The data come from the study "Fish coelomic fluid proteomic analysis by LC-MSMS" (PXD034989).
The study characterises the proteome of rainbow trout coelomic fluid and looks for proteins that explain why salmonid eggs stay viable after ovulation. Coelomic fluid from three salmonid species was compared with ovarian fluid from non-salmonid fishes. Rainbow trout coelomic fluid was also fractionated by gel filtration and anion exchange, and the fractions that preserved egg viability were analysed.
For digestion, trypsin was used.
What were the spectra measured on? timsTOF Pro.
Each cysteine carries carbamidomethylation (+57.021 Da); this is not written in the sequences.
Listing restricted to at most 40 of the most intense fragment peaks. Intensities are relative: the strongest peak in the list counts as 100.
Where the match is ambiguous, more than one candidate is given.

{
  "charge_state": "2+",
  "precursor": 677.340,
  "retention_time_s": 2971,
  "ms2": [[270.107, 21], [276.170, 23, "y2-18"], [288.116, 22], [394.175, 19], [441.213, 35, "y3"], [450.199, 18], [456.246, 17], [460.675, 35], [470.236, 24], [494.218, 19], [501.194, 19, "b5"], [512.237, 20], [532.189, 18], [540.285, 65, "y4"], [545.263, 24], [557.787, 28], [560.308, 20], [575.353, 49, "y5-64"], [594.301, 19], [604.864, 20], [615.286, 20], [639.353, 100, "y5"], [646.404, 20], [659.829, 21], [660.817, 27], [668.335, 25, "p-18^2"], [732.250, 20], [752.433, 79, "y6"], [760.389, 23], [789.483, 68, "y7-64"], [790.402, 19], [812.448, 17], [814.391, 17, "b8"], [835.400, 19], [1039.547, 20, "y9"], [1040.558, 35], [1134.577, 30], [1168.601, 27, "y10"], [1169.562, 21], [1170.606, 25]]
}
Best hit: GQEGETIVVM(ox)FK [99%]
Matched intensity: 46% | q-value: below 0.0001 | Residues the ladder does not order: G1-Q2, G4-E5, M10-K12